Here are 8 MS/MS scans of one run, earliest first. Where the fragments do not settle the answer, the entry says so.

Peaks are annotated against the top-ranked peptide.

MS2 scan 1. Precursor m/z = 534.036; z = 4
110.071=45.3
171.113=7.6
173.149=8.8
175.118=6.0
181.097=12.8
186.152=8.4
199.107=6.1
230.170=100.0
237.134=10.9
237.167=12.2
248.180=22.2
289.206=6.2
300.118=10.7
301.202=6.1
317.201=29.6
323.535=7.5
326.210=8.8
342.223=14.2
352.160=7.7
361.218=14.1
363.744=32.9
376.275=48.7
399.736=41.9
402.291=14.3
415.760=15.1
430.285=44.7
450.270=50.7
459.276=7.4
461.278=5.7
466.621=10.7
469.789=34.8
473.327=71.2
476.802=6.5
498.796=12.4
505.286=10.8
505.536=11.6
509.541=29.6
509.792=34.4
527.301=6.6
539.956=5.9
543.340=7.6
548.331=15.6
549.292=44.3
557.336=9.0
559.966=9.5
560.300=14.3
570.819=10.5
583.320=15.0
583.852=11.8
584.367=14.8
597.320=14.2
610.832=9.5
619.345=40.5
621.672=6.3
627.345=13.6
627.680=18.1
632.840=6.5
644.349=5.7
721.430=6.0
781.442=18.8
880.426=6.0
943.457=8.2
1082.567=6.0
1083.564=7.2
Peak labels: imm H 110.071, cleaved tag 230.170, a(1) 289.206, DPS internal 300.118, y(3)-H3PO4²⁺ 301.202, b(1) 317.201, b(4)²⁺ 342.223, y(1) 376.275, b(5)²⁺ 399.736, a(2) 402.291, b(2) 430.285, y(6)-H3PO4²⁺ 469.789, p-H3PO4⁴⁺ 509.541, p-H3PO4⁴⁺+i 509.792, y(7)-H3PO4²⁺ 527.301, b(8)²⁺ 549.292, y(8)-H3PO4²⁺ 570.819, b(9)-NH3²⁺ 597.320, y(9)-H3PO4²⁺ 619.345, b(5)-NH3 781.442
Assignment: [TMT6plex]-SIPRDPSDLSHS[Phospho]RK[TMT6plex]
Confidence in the match: 80%
Could also be: [TMT6plex]-SIPRDPSDLS[Phospho]HSRK[TMT6plex], 20%
Localization is not certain.

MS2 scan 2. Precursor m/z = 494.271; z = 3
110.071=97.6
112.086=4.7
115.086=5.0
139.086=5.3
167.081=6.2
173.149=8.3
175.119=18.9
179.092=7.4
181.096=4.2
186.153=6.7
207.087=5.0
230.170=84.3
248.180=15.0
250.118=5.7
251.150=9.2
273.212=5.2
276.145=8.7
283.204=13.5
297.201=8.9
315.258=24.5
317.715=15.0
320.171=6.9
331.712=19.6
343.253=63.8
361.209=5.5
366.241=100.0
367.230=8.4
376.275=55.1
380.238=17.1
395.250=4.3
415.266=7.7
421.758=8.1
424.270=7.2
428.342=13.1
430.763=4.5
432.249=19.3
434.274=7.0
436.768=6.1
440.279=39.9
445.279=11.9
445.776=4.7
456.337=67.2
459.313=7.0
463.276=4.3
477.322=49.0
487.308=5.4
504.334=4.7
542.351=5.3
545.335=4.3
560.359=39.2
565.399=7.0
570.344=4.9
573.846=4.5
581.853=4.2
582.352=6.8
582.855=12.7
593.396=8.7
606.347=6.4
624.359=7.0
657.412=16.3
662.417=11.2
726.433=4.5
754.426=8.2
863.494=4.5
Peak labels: imm H 110.071, cleaved tag 230.170, LH internal 251.150, b(3)²⁺ 297.201, a(1) 315.258, b(4)-H3PO4²⁺ 331.712, b(1) 343.253, y(4)²⁺ 361.209, y(1) 376.275, b(5)-H3PO4²⁺ 380.238, a(2) 428.342, b(2) 456.337, y(2)-H2O 459.313, y(2) 477.322, y(3)-CH4SO 560.359, a(3) 565.399, b(3) 593.396, y(3)-H2O 606.347, y(3) 624.359, y(4)-CH4SO 657.412, b(4)-H3PO4 662.417
Assignment: [TMT6plex]-LLHS[Phospho]PM[Oxidation]TK[TMT6plex]
Confidence in the match: 99%

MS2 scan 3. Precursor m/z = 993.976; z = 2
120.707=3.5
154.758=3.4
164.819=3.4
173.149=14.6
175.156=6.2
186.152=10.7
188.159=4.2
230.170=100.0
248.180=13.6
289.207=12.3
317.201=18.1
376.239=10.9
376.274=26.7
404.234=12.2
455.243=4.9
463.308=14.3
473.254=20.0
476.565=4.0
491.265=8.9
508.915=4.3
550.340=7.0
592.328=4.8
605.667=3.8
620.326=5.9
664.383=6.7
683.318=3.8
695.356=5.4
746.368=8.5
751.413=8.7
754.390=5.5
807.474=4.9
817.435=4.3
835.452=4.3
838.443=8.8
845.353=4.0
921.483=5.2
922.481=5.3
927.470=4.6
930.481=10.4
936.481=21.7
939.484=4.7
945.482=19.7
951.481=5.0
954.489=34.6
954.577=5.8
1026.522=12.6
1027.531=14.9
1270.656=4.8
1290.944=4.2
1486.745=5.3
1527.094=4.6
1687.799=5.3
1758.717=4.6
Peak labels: cleaved tag 230.170, a(1) 289.207, b(1) 317.201, a(2) 376.239, y(1) 376.274, b(2) 404.234, y(2) 463.308, b(3)-H2O 473.254, b(3) 491.265, y(3) 550.340, b(4)-H2O 620.326, y(4) 664.383, b(5) 695.356, y(5) 751.413, y(6) 838.443, y(7)-H2O 921.483, y(7)-H2O+i 922.481, y(7) 939.484, y(8) 1026.522, y(8)+i 1027.531
Assignment: [TMT6plex]-SSSFGS[Phospho]VSTSSNSSK[TMT6plex]
Confidence in the match: 95%

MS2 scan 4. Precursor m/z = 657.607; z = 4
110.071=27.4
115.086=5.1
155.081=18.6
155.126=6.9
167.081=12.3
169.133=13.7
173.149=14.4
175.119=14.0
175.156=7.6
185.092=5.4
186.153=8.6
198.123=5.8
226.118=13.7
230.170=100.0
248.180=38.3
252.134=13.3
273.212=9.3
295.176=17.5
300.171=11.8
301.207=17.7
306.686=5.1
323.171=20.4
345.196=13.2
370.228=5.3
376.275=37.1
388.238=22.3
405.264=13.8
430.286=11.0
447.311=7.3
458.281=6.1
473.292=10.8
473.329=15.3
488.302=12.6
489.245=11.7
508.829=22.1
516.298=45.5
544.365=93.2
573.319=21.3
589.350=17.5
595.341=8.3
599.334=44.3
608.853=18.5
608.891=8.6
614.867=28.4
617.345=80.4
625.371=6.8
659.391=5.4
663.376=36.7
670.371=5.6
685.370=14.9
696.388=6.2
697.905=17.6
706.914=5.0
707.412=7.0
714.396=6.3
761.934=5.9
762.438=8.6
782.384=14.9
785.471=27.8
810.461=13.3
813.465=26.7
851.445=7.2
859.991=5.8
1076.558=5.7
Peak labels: PG internal 155.081, PGA internal 226.118, cleaved tag 230.170, PPG internal 252.134, a(1) 273.212, b(1) 301.207, PPGA internal 323.171, b(2)-H2O 370.228, y(1) 376.275, b(2) 388.238, y(2)-NH3 430.286, y(2) 447.311, DK[TMT6plex] internal 473.292, a(3) 488.302, y(5)²⁺ 508.829, b(3) 516.298, y(3) 544.365, a(4) 589.350, b(4)-H2O 599.334, y(7)²⁺ 614.867, b(4) 617.345, y(4) 659.391, PDK[TMT6plex]D internal 685.370, b(5)-H2O 696.388, y(9)-H3PO4²⁺ 697.905, b(5) 714.396, y(11)-H3PO4²⁺ 761.934, y(11)-H3PO4²⁺+i 762.438, a(6) 785.471, y(12)-H3PO4²⁺ 810.461, b(6) 813.465
Assignment: [TMT6plex]-ASQTPVPPGAPS[Phospho]PDK[TMT6plex]DPAK[TMT6plex]
Confidence in the match: 99%

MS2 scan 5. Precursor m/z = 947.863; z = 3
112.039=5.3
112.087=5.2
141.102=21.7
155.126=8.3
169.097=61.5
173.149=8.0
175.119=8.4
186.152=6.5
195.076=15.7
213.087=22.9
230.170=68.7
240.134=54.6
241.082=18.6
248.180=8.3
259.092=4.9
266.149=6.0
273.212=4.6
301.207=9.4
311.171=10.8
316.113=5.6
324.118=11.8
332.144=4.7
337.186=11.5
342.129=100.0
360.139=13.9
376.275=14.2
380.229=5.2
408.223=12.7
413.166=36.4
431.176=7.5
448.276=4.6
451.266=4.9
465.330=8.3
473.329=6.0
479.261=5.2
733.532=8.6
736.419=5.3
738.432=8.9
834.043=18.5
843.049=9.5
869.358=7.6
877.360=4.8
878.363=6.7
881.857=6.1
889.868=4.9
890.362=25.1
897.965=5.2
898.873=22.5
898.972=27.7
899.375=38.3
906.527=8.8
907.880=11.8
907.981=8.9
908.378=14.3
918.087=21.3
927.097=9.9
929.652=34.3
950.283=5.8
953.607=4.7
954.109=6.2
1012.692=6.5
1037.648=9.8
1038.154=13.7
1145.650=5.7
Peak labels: cleaved tag 230.170, APA internal 240.134, b(2)-H2O 241.082, b(2) 259.092, PAP internal 266.149, APAA internal 311.171, a(3) 332.144, PAAP internal 337.186, b(3)-H2O 342.129, b(3) 360.139, y(1) 376.275, PAAPA internal 408.223, b(4)-H2O 413.166, b(4) 431.176, y(4)²⁺ 465.330, PAAPAA internal 479.261, y(2) 733.532, y(9)-H3PO4²⁺ 834.043, b(17)-H3PO4²⁺ 907.981, y(11)-H3PO4²⁺ 918.087, y(4) 929.652, y(12)-H3PO4²⁺ 953.607, y(12)-H3PO4²⁺+i 954.109, y(5)-H3PO4 1012.692, y(14)-H3PO4²⁺ 1037.648, y(14)-H3PO4²⁺+i 1038.154
Assignment: [Acetyl]-SETAPAAPAAPAPAEK[TMT6plex]T[Phospho]PVK[TMT6plex]K[TMT6plex]
Confidence in the match: 99%

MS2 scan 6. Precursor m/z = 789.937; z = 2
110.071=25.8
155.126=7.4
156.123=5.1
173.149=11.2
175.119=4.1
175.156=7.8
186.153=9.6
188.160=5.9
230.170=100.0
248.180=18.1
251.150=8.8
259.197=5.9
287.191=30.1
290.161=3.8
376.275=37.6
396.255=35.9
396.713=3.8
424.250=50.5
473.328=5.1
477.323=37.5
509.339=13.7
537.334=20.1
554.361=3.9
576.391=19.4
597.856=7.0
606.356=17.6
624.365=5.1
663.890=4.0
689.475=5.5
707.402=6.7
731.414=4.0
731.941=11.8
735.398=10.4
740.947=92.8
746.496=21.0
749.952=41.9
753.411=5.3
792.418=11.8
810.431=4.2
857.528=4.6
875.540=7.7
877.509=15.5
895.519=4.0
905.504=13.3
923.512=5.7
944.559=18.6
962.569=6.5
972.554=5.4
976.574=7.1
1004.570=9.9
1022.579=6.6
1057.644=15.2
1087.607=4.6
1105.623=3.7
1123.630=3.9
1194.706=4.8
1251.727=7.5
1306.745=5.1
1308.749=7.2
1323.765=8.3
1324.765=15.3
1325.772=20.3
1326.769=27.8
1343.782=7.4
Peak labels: imm H 110.071, cleaved tag 230.170, HL internal 251.150, a(1) 259.197, b(1) 287.191, y(1) 376.275, a(2) 396.255, b(6)-H3PO4²⁺ 396.713, b(2) 424.250, y(2) 477.323, a(3) 509.339, b(3) 537.334, y(3) 576.391, y(9)-H3PO4²⁺ 597.856, b(4)-H3PO4 606.356, y(4) 689.475, b(5)-H3PO4 735.398, p-H3PO4²⁺ 740.947, y(5) 746.496, b(6)-H3PO4 792.418, y(6)-H2O 857.528, y(6) 875.540, b(7)-H3PO4 905.504, y(7)-H3PO4 944.559, b(8)-H3PO4 1004.570, y(8)-H3PO4 1057.644, b(9)-H3PO4 1105.623, y(9)-H3PO4 1194.706
Assignment: [TMT6plex]-GHLS[Phospho]EGLVTK[TMT6plex]
Confidence in the match: 99%

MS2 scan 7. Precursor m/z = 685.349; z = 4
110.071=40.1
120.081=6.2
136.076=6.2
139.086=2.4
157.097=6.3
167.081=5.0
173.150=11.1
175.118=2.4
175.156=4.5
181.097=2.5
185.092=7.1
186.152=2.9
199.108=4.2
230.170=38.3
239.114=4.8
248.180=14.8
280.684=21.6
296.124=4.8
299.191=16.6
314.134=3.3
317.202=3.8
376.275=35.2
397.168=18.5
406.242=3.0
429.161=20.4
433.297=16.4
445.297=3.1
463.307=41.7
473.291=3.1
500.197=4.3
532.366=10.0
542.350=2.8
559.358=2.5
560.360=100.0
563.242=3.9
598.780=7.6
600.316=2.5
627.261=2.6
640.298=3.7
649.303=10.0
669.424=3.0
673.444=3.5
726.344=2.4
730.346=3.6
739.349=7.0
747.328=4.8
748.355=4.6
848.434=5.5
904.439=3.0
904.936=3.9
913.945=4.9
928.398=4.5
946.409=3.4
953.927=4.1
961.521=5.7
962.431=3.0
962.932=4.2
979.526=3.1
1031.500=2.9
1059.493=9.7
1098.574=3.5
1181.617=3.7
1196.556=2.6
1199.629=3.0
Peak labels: imm H 110.071, imm Y 136.076, PS-CO internal 157.097, PS-H2O internal 167.081, TP-H2O internal 181.097, PS internal 185.092, TP internal 199.108, cleaved tag 230.170, HT internal 239.114, y(3)²⁺ 280.684, PSE-H2O internal 296.124, PSE internal 314.134, y(1) 376.275, b(1) 397.168, PSED internal 429.161, y(2)-H2O 445.297, y(2) 463.307, PSEDA internal 500.197, y(3)-H2O 542.350, y(3) 560.360, b(3)-H2O 563.242, b(8)²⁺ 598.780, b(9)-H3PO4²⁺ 600.316, PTPSED internal 627.261, b(9)-H2O²⁺ 640.298, b(9)²⁺ 649.303, y(4) 673.444, b(11)-H2O²⁺ 739.349, b(11)²⁺ 748.355, b(6)-H3PO4 848.434, b(6)-H2O 928.398, b(6) 946.409, b(7)-H3PO4 961.521, b(15)²⁺ 962.431, b(15)²⁺+i 962.932, a(7) 1031.500, b(7) 1059.493, b(8)-H3PO4 1098.574, b(8) 1196.556, b(9)-H3PO4 1199.629
Assignment: [TMT6plex]-S[Phospho]PSTTYLHTPTPSEDAAIPSK[TMT6plex]
Confidence in the match: 95%

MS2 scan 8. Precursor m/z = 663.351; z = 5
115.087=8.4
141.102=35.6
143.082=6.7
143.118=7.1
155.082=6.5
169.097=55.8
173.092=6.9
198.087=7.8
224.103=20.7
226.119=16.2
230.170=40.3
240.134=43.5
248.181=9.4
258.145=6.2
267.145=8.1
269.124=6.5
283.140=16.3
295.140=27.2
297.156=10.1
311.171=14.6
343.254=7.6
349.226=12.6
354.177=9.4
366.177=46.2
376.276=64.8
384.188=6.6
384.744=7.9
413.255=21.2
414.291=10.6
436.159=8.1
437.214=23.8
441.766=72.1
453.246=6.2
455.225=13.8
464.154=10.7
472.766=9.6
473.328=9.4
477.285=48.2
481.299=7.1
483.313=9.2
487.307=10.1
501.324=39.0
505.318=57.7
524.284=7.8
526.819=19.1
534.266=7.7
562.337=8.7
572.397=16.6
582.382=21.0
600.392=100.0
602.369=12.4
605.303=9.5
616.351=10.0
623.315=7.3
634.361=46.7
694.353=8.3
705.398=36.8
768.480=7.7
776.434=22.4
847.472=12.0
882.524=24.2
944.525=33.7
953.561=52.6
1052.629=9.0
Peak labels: AA-CO internal 115.087, PA-CO internal 141.102, AA internal 143.082, PG internal 155.082, PA internal 169.097, PAG internal 226.119, cleaved tag 230.170, AAP internal 240.134, ASV internal 258.145, PAGG internal 283.140, AAPG internal 297.156, AAPA internal 311.171, b(1) 343.254, PAGGA internal 354.177, y(1) 376.276, PGSAA internal 384.188, b(2) 414.291, PAGGAV internal 453.246, PAAGSA internal 455.225, y(7)²⁺ 472.766, a(3) 473.328, b(3)-H2O 483.313, y(2)-H2O 487.307, b(3) 501.324, y(2) 505.318, a(4) 572.397, b(4)-H2O 582.382, b(4) 600.392, y(3)-H2O 616.351, y(3) 634.361, y(4) 705.398, b(6) 768.480, y(5) 776.434, y(6) 847.472, b(8) 882.524, y(7) 944.525, b(9) 953.561, b(10) 1052.629
Assignment: [TMT6plex]-LASVPAGGAVAVS[Phospho]AAPGSAAPAAGSAPAAAEEK[TMT6plex]
Confidence in the match: 50%
Could also be: [TMT6plex]-LASVPAGGAVAVSAAPGS[Phospho]AAPAAGSAPAAAEEK[TMT6plex], 20%; [TMT6plex]-LASVPAGGAVAVSAAPGSAAPAAGS[Phospho]APAAAEEK[TMT6plex], 20%
Localization is not certain.

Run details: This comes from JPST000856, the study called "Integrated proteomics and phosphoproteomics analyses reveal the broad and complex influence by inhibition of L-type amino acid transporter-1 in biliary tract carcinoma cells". The specimen is from Homo sapiens. Sample details: strain: HuCCT1; material: biliary tract cancer cells; extract: IMAC phosphopeptide enrichment. The enzyme used for digestion was trypsin. Instrument of acquisition: Q Exactive.